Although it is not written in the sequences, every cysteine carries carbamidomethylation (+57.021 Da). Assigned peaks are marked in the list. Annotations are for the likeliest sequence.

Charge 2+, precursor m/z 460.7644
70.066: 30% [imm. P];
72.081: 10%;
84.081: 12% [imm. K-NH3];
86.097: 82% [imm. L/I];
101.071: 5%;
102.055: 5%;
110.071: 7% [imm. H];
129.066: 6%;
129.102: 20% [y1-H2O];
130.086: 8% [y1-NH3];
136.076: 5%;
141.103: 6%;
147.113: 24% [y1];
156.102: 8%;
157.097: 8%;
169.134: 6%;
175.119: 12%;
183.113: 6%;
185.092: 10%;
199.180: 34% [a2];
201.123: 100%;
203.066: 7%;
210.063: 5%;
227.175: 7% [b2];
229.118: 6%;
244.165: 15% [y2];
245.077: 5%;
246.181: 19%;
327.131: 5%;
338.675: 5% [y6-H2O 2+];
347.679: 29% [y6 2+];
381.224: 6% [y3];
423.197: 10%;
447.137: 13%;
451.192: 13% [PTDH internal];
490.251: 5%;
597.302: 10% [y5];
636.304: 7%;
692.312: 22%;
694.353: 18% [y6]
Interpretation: LLPTDHPK (confident, 98%)
PTMs: none | Chemical formula: C42H69N11O12 | Theoretical neutral mass: 919.5127 Da | Explained intensity: 52% | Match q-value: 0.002 | From protein: CCHC-type domain-containing protein (CELE_F15D4.5, Q93513) | Stretches of unproven order: T4-D5

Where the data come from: Organisms in this study: Caenorhabditis elegans and Homo sapiens. Digest: trypsin. Instrument: Q Exactive HF; fragmentation: HCD.